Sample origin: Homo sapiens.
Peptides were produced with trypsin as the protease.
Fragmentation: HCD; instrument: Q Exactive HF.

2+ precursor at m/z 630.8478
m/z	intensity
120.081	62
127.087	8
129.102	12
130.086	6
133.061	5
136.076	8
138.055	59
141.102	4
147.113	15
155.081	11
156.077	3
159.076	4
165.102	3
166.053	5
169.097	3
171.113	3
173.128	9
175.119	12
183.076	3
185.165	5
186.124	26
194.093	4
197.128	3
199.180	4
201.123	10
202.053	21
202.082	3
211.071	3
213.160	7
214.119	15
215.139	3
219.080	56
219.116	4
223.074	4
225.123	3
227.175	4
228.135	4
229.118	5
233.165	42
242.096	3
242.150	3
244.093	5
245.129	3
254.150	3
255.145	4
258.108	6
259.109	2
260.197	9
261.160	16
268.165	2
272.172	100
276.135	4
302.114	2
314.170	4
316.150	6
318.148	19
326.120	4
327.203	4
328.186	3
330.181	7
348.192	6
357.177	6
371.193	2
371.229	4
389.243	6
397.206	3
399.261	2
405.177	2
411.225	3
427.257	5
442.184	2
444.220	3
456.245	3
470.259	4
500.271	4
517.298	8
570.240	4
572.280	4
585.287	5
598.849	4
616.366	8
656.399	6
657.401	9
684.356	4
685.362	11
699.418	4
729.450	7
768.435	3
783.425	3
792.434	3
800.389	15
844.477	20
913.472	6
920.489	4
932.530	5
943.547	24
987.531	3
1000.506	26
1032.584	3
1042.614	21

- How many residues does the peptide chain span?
  Peptide length = 11 residues.

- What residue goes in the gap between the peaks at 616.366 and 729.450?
  Delta = 113.084; match: leucine or isoleucine (L/I) (residue mass 113.084).

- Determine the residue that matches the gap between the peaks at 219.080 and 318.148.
  Subtraction gives 99.068, which matches the residue mass of valine (V) (99.068).

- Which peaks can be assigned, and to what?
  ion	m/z
y1 +K	147.113
y2 +L	260.197
y3 +E	389.243
y4 +Q	517.298
y5 +V	616.366
y6 +I	729.450
y7 +D	844.477
y8 +V	943.547
y9 +V	1042.614
b2 +AM(+15.99)	219.080
b3 +V	318.148
y1-H2O	129.102
y1-NH3	130.086
y3-H2O	371.229
y4-NH3	500.271
b2-CH4SO	155.081
b3-CH4SO	254.150
prec-CH4SO++	598.849
int VVD	314.170
int VDI	328.186
int VQE	357.177
int QEL	371.193
int VVDI	427.257
int DIVQ	456.245
int IVQE	470.259

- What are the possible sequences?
  AM(+15.99)VVDIVQELK, probability 0.99

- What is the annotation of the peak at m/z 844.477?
  m/z 844.477 is labelled y7, which refers to the last 7 residues (DIVQELK), charge 1+.

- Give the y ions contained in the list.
  y1, y2, y3, y4, y5, y6, y7, y8 and y9.

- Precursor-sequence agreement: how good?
  Against the calculated m/z of 630.8470, the error is +1.2 ppm.

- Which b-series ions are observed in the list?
  b2 and b3.